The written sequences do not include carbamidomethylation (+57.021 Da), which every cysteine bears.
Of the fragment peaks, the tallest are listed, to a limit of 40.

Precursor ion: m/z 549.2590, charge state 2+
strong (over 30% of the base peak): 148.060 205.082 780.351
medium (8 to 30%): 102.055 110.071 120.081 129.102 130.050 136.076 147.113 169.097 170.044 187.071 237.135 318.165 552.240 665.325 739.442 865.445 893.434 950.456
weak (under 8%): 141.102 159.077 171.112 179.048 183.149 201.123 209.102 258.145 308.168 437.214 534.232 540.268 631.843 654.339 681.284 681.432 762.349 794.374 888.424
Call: VHAEDLDLGE
Probability correct: 99%
PTMs: none; Chemical formula: C46H72N12O19; Monoisotopic mass: 1096.5037 Da; Matched intensity: 70%; Backbone bonds with an ion: 8 of 9; Specificity: one end was not made by the enzyme
Ion assignments: 148.060 y1+ | 205.082 y2+ | 318.165 y3+ | 237.135 b2+ | 308.168 b3+ | 437.214 b4+ | 552.240 b5+ | 665.325 b6+ | 780.351 b7+ | 893.434 b8+ | 950.456 b9+ | 130.050 y1-H2O+ | 187.071 y2-H2O+ | 534.232 b5-H2O+ | 865.445 a8+ | 171.112 int(LG) | 209.102 int(HA) | 102.055 E immonium | 110.071 H immonium

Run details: Experimental condition: run type: standard; material: synthetic tryptic peptide pool. Acquired on Orbitrap Fusion ETD with HCD. The sample consists of synthetic peptides.